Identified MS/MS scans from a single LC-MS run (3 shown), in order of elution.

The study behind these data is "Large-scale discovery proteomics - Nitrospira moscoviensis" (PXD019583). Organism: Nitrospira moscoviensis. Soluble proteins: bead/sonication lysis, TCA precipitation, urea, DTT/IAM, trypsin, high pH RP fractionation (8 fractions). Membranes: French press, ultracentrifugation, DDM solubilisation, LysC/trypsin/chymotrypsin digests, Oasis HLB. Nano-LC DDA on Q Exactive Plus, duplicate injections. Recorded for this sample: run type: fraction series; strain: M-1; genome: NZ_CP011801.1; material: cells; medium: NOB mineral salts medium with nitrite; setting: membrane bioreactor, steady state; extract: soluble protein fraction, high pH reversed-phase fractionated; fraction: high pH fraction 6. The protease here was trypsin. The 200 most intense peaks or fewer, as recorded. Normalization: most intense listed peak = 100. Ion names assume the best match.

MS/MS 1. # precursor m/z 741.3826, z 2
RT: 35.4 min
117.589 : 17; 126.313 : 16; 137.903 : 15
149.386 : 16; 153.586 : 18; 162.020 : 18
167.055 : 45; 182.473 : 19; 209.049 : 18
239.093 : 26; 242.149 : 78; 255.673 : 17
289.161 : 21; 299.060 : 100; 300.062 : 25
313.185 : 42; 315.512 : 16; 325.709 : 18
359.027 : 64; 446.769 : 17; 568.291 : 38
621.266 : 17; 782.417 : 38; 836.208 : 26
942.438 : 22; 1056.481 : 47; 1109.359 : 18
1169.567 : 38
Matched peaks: 289.161 [y2]; 568.291 [y5]; 782.417 [y7]; 942.438 [y8]; 1056.481 [y9]; 1169.567 [y10]; 242.149 [b3]; 313.185 [b4]
Likeliest peptide: AGLALNC[Carbamidomethyl]TIAAHNR
Match probability: 90%
Lower-ranked matches: none in contention
Calculated monoisotopic mass: 1480.7569 Da | Explained intensity: 38% | Bonds covered: 7 of 13 | Neutral mass: 1480.751 Da | Order taken from the database: A1-L3, T8-I9, A10-H12, N13-R14

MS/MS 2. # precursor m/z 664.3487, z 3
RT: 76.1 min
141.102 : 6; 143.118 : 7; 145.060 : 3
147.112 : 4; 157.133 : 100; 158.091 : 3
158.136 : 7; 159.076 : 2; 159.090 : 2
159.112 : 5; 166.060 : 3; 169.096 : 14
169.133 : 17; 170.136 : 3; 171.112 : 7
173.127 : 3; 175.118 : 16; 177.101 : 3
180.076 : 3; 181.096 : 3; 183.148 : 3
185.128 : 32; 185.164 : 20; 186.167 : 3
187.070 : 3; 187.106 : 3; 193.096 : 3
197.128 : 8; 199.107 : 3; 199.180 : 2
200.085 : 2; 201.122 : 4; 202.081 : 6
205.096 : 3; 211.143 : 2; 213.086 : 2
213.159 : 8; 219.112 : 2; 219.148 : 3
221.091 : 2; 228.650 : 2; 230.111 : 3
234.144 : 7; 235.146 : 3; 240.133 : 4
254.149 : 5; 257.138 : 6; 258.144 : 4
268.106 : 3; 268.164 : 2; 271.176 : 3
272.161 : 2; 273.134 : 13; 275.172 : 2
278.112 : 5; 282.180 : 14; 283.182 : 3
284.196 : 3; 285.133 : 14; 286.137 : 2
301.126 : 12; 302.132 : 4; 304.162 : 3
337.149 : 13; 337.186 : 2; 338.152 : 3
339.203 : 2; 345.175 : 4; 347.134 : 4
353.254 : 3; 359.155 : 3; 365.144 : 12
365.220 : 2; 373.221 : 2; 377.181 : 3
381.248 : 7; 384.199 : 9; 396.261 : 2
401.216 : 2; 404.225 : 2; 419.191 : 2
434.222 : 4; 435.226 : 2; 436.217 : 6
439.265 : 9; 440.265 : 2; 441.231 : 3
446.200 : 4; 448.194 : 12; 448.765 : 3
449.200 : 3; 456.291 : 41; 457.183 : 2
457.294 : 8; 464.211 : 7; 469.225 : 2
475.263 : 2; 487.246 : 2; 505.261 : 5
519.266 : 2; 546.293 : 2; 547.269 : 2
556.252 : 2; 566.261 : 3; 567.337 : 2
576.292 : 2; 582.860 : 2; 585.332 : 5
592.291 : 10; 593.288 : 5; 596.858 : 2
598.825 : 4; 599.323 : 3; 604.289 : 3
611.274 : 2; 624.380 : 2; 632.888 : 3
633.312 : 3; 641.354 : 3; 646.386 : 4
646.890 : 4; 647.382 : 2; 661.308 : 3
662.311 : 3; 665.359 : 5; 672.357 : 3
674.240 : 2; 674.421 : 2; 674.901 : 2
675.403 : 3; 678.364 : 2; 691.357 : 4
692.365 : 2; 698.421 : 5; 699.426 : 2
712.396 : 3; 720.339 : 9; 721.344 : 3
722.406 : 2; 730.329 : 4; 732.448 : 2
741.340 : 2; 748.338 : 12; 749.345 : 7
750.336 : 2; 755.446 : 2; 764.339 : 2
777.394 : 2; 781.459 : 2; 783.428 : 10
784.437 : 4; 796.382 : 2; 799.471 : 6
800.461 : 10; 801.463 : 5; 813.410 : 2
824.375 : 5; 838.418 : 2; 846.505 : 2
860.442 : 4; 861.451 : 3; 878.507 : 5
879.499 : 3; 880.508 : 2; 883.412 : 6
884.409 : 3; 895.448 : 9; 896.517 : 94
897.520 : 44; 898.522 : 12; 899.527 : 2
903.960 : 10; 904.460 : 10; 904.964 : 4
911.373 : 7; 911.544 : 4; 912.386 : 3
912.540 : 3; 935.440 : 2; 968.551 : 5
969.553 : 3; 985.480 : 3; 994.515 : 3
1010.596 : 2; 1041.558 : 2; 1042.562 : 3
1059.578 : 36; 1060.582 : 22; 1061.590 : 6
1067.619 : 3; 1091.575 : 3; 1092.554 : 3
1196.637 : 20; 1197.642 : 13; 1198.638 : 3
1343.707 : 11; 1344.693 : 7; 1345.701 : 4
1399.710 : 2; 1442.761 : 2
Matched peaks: 175.118 [y1]; 456.291 [y4]; 228.650 [y4^2]; 585.332 [y5]; 698.421 [y6]; 799.471 [y7]; 896.517 [y8]; 448.765 [y8^2]; 1059.578 [y9]; 1196.637 [y10]; 598.825 [y10^2]; 1343.707 [y11]; 672.357 [y11^2]; 1442.761 [y12]; 860.442 [y15^2]; 903.960 [y16^2]; 185.128 [b2]; 272.161 [b3]; 158.091 [y1-NH3]; 271.176 [y2-NH3]; 439.265 [y4-NH3]; 781.459 [y7-H2O]; 878.507 [y8-H2O]; 1042.562 [y9-NH3]; 895.448 [y16-NH3^2]; 254.149 [b3-H2O]; 777.394 [b8-H2O]; 157.133 [a2]; 141.102 [internal-PA-CO]; 145.060 [internal-SG]; 169.096 [internal-PA]; 171.112 [internal-PT-CO]; 173.127 [internal-LS-CO]; 181.096 [internal-PT-H2O]; 193.096 [internal-GY-CO]; 199.107 [internal-PT]; 201.122 [internal-LS]; 202.081 [internal-SGG]; 221.091 [internal-GY]; 240.133 [internal-LSG-H2O]; 257.138 [internal-FH-CO]; 258.144 [internal-LSG]; 273.134 [internal-HY-CO]; 278.112 [internal-GGY]; 282.180 [internal-PAL]; 285.133 [internal-FH]; 301.126 [internal-HY]; 365.144 [internal-SGGY]; 377.181 [internal-GGYV]; 384.199 [internal-VFH]; 441.231 [internal-PTLE]; 448.194 [internal-FHY]; 158.136 [a2+i]; 283.182 [internal-PAL+i]; 286.137 [internal-FH+i]; 302.132 [internal-HY+i]; 440.265 [y4-NH3+i]; 449.200 [internal-FHY+i]; 457.294 [y4+i]; 599.323 [y10^2+i]; 699.426 [y6+i]; 897.520 [y8+i]; 898.522 [y8+2i]; 899.527 [y8+3i]; 904.460 [y16^2+i]; 904.964 [y16^2+2i]; 1060.582 [y9+i]; 1061.590 [y9+2i]; 1197.642 [y10+i]; 1198.638 [y10+2i]
Likeliest peptide: ALSGGYVFHYPTLEPALR
Match probability: 99%
Lower-ranked matches: none in contention
Calculated monoisotopic mass: 1990.0312 Da | Explained intensity: 61% | Bonds covered: 12 of 17 | Neutral mass: 1990.024 Da | Order taken from the database: A1-L2, G4-Y6, P15-L17

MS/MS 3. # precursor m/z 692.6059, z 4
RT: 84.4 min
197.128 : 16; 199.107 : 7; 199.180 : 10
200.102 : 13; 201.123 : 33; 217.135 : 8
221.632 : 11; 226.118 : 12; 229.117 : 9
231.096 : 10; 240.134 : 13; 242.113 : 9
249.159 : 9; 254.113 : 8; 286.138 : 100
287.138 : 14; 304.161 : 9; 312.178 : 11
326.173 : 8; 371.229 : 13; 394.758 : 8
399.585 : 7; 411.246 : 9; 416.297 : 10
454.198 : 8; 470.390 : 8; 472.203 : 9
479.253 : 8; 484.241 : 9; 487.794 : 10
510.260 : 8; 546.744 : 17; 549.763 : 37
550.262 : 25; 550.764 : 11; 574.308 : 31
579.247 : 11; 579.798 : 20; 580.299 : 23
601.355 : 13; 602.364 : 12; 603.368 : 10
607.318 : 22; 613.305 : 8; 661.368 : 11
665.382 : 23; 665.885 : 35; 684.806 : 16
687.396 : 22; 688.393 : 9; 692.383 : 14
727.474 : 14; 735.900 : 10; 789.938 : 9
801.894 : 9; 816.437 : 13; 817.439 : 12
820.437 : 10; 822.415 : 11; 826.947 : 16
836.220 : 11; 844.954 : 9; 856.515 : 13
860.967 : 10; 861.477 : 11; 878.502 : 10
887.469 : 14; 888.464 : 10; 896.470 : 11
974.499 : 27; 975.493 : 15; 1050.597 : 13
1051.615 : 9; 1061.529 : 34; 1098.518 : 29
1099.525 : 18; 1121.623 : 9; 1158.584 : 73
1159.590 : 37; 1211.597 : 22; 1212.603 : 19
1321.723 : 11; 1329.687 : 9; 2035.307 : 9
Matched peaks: 312.178 [y2]; 411.246 [y3]; 574.308 [y4]; 687.396 [y5]; 816.437 [y6]; 887.469 [y7]; 974.499 [y8]; 1061.529 [y9]; 1158.584 [y10]; 579.798 [y10^2]; 286.138 [b3]; 472.203 [internal-PSSAE]; 607.318 [internal-PSVSHV]; 580.299 [y10^2+i]; 688.393 [y5+i]; 817.439 [y6+i]; 1159.590 [y10+i]
Likeliest peptide: GLDIPSVSHVVNYDLPSSAEIYVHR
Match probability: 90%
Lower-ranked matches: none in contention
Calculated monoisotopic mass: 2766.3977 Da | Explained intensity: 35% | Bonds covered: 10 of 24 | Neutral mass: 2766.394 Da | Order taken from the database: G1-D3, I4-L15, H24-R25